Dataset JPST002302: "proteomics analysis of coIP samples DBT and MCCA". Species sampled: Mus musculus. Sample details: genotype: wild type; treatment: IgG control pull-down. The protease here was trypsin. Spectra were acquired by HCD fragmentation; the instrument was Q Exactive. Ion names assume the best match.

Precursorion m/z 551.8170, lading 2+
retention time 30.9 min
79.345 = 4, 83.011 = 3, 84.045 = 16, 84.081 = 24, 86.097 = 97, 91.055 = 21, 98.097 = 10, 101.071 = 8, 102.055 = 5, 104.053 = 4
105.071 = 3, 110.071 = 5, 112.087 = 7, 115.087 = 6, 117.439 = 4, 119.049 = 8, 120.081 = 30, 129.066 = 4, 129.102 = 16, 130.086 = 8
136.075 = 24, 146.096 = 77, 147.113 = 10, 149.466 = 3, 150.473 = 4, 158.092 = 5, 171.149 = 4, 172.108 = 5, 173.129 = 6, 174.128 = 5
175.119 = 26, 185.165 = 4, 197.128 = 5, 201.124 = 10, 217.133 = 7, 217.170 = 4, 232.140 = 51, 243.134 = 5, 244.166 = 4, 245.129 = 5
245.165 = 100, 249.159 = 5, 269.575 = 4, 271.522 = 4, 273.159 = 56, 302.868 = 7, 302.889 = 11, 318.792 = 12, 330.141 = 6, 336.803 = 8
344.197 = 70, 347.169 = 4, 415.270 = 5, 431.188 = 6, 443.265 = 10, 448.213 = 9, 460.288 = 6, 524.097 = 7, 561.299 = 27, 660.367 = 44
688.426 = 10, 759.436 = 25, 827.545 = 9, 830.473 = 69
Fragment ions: 86.097 (imm(L/I)); 98.097 (a(1)); 112.087 (imm(R-17)); 120.081 (imm(F)); 158.092 (y(1)-17); 175.119 (y(1)); 232.140 (y(2)); 245.165 (a(2)); 273.159 (b(2)); 330.141 (y(3)-17); 344.197 (b(3)); 347.169 (y(3)); 415.270 (a(4)); 431.188 (y(4)-17); 443.265 (b(4)); 448.213 (y(4)); 561.299 (y(5)); 660.367 (y(6)); 759.436 (y(7)); 830.473 (y(8))
Proposed peptides:
  [+26.0157]-VFAVVITDGR	very likely
Matched intensity: 62% | Backbone bonds with an ion: 8 of 9 | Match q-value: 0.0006 | Protein's organism: Mus musculus | Neutral mass: 1101.619 Da